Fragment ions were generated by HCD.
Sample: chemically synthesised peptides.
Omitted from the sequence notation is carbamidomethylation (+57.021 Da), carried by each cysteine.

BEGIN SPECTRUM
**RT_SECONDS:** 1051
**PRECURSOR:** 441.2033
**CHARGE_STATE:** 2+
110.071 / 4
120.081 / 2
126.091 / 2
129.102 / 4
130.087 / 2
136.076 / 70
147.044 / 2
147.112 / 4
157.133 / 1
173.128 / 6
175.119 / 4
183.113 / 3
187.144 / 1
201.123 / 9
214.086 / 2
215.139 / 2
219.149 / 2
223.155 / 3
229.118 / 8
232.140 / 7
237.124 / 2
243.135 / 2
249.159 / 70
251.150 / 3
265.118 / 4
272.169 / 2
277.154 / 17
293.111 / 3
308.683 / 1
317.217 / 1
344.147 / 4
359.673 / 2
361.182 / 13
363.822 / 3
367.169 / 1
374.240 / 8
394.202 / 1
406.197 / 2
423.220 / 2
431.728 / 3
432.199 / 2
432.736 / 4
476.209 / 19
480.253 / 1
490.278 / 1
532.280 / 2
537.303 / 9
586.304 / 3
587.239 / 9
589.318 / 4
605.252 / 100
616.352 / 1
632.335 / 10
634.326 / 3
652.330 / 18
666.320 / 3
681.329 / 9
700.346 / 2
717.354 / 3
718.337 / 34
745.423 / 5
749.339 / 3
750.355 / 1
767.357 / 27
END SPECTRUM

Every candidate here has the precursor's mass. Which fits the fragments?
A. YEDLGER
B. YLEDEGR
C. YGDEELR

B

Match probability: 0.99
What each peak is: Imm-Y at 136.076, y1 at 175.119, int(LE-CO) at 215.139, y2 at 232.140, int(LE) at 243.135, a2 at 249.159, b2 at 277.154, y6^2+ at 359.673, y3 at 361.182, b3 at 406.197, p-H2O^2+ at 432.199, y4 at 476.209, y5-H2O at 587.239, y5 at 605.252, y6 at 718.337